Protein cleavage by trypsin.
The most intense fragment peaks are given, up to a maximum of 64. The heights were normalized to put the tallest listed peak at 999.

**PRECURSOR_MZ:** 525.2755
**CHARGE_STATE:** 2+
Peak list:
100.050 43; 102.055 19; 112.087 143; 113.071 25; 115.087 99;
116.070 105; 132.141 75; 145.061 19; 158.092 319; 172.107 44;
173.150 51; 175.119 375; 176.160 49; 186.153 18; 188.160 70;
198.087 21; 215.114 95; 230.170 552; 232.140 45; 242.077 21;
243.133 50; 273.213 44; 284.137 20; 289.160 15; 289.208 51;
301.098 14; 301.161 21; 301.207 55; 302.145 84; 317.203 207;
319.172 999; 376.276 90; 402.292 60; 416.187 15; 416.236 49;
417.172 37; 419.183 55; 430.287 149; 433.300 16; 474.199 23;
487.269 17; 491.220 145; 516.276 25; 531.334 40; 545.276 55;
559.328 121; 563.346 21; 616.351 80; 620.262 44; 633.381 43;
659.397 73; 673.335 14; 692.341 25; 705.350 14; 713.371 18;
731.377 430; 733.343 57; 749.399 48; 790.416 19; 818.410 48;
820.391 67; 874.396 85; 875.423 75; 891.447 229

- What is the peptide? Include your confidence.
    (+229.16)-SLEGDSGR 0.99

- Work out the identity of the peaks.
  y3 = 319.172 | whole tag = 230.170 | b5 = 731.377 | y1 = 175.119 | y1-NH3 = 158.092 | b1 = 317.203 | b2 = 430.287 | y5 = 491.220 | imm(R-NH3) = 112.087 | b3 = 559.328 | y2-NH3 = 215.114 | y3-NH3 = 302.145 | b4 = 616.351 | b7 = 875.423 | a2 = 402.292 | y7 = 733.343 | a1 = 289.208 | int(LE) = 243.133 | b6 = 818.410 | y2 = 232.140 | y6 = 620.262 | a3 = 531.334 | y4-NH3 = 417.172 | y5-NH3 = 474.199 | y3-H2O = 301.161 | imm(E) = 102.055 | a6 = 790.416 | int(SG) = 145.061 | b5-H2O = 713.371 | y4-H2O = 416.187